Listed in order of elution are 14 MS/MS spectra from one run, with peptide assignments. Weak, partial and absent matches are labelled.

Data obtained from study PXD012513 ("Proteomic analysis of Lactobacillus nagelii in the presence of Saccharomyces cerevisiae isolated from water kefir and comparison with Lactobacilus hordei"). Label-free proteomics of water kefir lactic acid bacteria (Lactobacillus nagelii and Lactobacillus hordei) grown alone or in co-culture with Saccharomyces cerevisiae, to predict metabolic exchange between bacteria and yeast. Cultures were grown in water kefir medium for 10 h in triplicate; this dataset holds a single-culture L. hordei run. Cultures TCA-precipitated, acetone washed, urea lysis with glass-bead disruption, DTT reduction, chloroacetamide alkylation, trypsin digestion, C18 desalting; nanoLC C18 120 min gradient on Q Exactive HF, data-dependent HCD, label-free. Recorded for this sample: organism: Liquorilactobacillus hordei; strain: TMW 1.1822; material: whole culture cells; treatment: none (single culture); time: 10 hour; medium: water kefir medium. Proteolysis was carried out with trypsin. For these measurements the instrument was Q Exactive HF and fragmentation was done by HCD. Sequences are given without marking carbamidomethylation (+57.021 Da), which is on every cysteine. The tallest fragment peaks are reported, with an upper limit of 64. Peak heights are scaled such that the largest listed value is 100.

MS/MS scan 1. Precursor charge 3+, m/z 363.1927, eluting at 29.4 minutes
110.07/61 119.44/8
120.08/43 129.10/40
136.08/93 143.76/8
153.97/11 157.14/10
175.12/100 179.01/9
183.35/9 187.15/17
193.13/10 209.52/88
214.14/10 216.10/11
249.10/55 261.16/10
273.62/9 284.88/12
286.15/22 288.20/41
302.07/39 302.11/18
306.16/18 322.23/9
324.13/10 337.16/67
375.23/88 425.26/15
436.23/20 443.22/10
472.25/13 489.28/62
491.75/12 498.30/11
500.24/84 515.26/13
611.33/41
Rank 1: AQHVYNSLR
Match confidence: almost certain, 98%
Precursor mass error: -0.7 ppm | Share of listed intensity explained: 45% | Backbone bonds with an ion: 6 of 8
Fragment matches: y1 = 175.12; y2 = 288.20; y3 = 375.23; y4 = 489.28; b3 = 337.16; b4 = 436.23; y4-NH3 = 472.25; immonium H = 110.07; immonium Y = 136.08

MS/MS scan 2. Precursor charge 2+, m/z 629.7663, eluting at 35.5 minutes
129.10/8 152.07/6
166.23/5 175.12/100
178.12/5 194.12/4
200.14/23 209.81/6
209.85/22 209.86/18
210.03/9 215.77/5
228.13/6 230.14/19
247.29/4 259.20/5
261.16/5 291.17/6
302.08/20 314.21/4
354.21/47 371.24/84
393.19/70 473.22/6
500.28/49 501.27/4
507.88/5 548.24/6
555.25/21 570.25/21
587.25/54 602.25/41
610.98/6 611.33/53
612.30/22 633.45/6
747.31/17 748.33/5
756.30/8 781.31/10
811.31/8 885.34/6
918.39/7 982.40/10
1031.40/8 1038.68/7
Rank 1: no peptide assigned

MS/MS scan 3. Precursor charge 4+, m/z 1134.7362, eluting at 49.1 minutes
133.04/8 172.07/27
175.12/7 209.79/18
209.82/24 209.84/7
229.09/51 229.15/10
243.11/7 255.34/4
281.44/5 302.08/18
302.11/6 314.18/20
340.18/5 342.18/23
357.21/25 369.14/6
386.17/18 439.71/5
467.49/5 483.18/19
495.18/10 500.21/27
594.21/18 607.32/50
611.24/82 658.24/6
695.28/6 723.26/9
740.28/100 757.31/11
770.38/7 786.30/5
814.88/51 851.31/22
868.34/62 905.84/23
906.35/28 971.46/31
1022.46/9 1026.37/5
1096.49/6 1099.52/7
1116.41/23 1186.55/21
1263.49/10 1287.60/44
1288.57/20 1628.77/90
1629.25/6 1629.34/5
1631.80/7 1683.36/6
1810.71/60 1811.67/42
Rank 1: no peptide assigned

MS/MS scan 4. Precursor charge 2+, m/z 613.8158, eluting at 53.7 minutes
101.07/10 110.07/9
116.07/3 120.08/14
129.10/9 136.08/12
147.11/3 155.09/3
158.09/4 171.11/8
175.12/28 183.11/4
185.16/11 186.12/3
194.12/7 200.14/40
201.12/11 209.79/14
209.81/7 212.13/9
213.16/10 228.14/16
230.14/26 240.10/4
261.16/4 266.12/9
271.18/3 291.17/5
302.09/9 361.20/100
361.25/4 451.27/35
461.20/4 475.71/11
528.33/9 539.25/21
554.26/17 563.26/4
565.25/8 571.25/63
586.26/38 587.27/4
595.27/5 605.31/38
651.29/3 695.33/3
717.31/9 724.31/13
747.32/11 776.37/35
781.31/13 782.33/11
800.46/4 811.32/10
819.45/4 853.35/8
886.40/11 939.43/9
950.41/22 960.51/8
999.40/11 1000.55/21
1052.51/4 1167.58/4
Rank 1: RVNSGFDYIR
Match confidence: less likely, 30%
Fragment matches: y1 = 175.12; y3 = 451.27; b7 = 776.37; b8 = 939.43; b9 = 1052.51; y1-NH3 = 158.09; y2-NH3 = 271.18; prec-NH3 2+ = 605.31; immonium F = 120.08; immonium Y = 136.08

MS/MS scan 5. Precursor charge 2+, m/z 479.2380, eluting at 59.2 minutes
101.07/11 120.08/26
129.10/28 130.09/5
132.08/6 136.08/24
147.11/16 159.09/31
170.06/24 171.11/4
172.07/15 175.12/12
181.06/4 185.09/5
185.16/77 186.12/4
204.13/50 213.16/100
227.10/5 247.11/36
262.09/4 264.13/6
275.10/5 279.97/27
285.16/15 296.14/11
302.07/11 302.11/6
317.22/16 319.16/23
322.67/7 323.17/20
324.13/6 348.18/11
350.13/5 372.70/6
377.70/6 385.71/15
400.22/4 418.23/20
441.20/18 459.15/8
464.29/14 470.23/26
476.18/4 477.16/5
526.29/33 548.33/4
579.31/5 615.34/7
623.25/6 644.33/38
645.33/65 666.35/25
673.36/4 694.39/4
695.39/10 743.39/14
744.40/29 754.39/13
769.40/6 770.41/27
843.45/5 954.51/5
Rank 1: QYSDFLGK
Match confidence: almost certain, 99%
Precursor mass error: +1.1 ppm | Share of listed intensity explained: 26% | Backbone bonds with an ion: 6 of 7
Fragment matches: y1 = 147.11; y2 = 204.13; y3 = 317.22; y4 = 464.29; y5 = 579.31; y6 = 666.35; y1-H2O = 129.10; y1-NH3 = 130.09; y2-H2O = 186.12; b2-NH3 = 275.10; b4-H2O = 476.18; b4-NH3 = 477.16; b5-H2O = 623.25; a1 = 101.07; a2 = 264.13; prec-H2O 2+ = 470.23; SDF internal = 350.13; immonium F = 120.08; immonium Y = 136.08

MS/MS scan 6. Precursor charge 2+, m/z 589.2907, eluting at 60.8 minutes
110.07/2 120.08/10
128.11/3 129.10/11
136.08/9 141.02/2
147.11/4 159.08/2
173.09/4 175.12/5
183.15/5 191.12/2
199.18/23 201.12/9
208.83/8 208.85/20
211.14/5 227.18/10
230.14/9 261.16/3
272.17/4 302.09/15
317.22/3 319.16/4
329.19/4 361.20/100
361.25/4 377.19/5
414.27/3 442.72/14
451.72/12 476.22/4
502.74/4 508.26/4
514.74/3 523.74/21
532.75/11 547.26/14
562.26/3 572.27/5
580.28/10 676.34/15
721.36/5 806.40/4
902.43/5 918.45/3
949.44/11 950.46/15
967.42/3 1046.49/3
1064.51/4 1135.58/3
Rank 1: no reliable match

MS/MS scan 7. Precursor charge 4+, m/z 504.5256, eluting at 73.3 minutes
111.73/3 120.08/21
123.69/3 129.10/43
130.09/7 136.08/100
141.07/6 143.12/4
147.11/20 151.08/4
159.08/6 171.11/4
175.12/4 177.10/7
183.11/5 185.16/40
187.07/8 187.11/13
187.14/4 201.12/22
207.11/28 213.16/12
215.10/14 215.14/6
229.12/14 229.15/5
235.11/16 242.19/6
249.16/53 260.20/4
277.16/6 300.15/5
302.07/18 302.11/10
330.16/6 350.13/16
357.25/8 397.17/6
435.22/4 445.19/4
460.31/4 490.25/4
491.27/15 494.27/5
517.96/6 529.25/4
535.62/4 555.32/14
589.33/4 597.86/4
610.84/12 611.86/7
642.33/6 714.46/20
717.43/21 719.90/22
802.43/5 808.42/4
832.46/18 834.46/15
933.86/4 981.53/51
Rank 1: no confident match

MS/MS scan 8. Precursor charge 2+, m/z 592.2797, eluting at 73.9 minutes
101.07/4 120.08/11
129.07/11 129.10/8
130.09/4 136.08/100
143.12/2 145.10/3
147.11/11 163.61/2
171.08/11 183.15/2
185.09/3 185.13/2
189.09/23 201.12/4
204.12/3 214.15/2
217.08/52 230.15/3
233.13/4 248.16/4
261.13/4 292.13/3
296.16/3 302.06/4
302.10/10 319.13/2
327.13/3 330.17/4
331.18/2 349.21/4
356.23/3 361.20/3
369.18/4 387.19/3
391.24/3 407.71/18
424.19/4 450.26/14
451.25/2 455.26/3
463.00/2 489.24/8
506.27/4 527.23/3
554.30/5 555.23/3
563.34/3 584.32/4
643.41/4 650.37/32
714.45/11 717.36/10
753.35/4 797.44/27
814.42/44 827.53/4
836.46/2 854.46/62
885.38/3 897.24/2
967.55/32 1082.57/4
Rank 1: no peptide assigned

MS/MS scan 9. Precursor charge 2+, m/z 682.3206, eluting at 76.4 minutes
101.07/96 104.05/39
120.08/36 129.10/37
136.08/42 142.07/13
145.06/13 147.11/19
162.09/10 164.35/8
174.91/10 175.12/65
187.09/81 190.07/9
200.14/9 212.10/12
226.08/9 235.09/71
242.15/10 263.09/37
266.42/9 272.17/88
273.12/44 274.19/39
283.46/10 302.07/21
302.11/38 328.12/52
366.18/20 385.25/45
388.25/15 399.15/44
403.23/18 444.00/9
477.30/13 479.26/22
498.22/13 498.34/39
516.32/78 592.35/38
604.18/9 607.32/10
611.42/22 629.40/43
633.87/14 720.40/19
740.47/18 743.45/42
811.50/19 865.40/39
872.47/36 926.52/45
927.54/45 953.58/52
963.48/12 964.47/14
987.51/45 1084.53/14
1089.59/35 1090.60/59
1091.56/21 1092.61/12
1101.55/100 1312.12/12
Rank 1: none found
Several fragments fit a peptide of similar m/z: SGQYDAEIIIPR (2+), giving b2 = 145.06; y1 = 175.12; y2 = 272.17; b3 = 273.12; y3 = 385.25; y4 = 498.34; y5 = 611.42; y6 = 740.47; y7 = 811.50; y9 = 1089.59

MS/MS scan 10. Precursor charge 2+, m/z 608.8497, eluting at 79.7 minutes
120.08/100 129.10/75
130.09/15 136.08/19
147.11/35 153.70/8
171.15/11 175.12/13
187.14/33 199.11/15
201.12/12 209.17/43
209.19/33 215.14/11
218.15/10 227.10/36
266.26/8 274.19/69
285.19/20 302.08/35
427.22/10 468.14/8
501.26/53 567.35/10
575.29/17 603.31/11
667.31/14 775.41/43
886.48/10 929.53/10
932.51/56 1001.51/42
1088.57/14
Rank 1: KGVPDFIELAK
Match confidence: more likely than not, 80%
Fragment matches: y1 = 147.11; y2 = 218.15; y8 = 932.51; b3 = 285.19; b8 = 886.48; y1-H2O = 129.10; y1-NH3 = 130.09; y2-NH3 = 201.12; immonium F = 120.08

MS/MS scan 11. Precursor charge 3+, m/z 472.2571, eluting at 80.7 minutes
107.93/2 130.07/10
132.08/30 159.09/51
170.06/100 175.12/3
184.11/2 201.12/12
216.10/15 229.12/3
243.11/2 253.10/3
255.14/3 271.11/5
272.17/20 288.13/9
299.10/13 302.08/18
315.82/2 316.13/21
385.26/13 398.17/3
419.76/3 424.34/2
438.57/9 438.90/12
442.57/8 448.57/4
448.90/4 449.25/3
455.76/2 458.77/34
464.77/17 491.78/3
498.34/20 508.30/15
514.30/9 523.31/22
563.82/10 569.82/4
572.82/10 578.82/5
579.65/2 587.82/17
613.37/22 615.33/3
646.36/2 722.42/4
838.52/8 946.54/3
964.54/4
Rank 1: no reliable match

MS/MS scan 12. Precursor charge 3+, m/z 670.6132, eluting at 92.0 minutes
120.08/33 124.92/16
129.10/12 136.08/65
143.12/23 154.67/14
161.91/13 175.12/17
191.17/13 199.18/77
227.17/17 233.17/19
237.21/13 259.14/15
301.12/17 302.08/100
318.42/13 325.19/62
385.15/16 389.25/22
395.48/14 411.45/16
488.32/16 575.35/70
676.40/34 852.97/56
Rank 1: no peptide assigned

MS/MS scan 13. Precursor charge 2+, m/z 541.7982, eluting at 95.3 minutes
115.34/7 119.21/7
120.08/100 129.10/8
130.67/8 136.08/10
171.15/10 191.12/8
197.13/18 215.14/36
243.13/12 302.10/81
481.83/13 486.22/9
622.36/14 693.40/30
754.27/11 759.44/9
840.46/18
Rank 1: ELFATNLFK
Match confidence: highly likely, 85%
Precursor mass error: +1.0 ppm | Share of listed intensity explained: 53% | Backbone bonds with an ion: 3 of 8
Fragment matches: y5 = 622.36; y6 = 693.40; y7 = 840.46; b2 = 243.13; y1-H2O = 129.10; a2 = 215.14; immonium F = 120.08

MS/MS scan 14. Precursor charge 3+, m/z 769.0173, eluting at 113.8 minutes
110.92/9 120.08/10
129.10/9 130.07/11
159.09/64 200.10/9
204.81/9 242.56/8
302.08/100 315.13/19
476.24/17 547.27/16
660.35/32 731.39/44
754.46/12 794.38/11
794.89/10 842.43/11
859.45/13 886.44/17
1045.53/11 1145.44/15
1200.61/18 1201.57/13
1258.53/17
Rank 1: not identified